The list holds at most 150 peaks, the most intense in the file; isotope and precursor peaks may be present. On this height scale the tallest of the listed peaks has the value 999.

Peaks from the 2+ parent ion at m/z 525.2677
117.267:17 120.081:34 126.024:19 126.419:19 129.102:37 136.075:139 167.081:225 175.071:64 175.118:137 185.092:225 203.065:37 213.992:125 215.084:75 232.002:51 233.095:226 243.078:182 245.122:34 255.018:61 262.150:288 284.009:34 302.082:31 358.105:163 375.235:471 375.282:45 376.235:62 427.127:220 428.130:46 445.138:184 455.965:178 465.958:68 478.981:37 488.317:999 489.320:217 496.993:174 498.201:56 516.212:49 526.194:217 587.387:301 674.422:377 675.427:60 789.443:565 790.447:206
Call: EMDSVIISR
Probability: 99%
Chemical formula: C43H76N12O16S
Monoisotopic mass: 1048.5223 Da
Mass error: -1.4 ppm
Share of listed intensity explained: 68%
Cleavages seen: 7 of 8
Protein match: Protein PALS1 (PALS1, Q8N3R9)
Position in protein: 274-282
Neutral mass: 1048.521 Da
Annotated peaks:
m/z 175.07: int(DS-CO)
m/z 175.12: y1
m/z 203.07: int(DS)
m/z 233.10: a2
m/z 243.08: b2-H2O
m/z 245.12: y2-NH3
m/z 262.15: y2
m/z 358.11: b3-H2O
m/z 375.24: y3
m/z 376.24: y3 13C
m/z 445.14: b4-H2O
m/z 488.32: y4
m/z 489.32: y4 13C
m/z 587.39: y5
m/z 674.42: y6
m/z 675.43: y6 13C
m/z 789.44: y7
m/z 790.45: y7 13C

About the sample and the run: Material from Homo sapiens was analysed. Fragmentation was done with HCD.